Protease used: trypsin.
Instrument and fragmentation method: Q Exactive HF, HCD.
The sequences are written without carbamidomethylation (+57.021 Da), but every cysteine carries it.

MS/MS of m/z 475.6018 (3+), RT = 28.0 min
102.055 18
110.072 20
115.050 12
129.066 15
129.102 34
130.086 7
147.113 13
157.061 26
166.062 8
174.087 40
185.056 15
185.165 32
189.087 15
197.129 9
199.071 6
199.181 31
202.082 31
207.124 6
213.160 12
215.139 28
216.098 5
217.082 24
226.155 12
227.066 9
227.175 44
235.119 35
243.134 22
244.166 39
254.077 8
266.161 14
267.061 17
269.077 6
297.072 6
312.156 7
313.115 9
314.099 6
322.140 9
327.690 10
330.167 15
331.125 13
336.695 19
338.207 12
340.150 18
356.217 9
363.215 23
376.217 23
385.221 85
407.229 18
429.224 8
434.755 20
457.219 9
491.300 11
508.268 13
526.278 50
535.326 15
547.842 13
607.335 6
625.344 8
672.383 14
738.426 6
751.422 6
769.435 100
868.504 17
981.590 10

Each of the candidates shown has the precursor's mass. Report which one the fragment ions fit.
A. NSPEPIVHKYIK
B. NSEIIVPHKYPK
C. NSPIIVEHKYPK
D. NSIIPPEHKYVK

Candidate B. Totals of matched b and y ions: 2 for A, 15 for B, 7 for C and 2 for D.

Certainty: 0.99
Ion assignments: y1 +K 147.113, y2 +P 244.166, y3 +Y 407.229, y4 +K 535.326, y5 +H 672.383, y5^2+ 336.695, y6 +P 769.435, y6^2+ 385.221, y7 +V 868.504, y7^2+ 434.755, y8 +I 981.590, y8^2+ 491.300, y9^2+ +I 547.842, b2 +NS 202.082, b3 +E 331.125, y1-18 129.102, y1-17 130.086, y2-18 226.155, b2-17 185.056, b3-18 313.115, b3-17 314.099, a2 174.087, int(IV-28) 185.165, int(SE-28) 189.087, int(VP) 197.129, int(SE-18) 199.071, int(II-28) 199.181, int(PH-28) 207.124, int(IV) 213.160, int(EI-28) 215.139, int(SE) 217.082, int(II) 227.175, int(PH) 235.119, int(EI) 243.134, int(HK) 266.161, int(SEI-18) 312.156, int(SEI) 330.167, int(EII-18) 338.207, int(EII) 356.217, int(PHK) 363.215, int(HKY) 429.224, int(PHKY) 526.278, immonium E 102.055, immonium H 110.072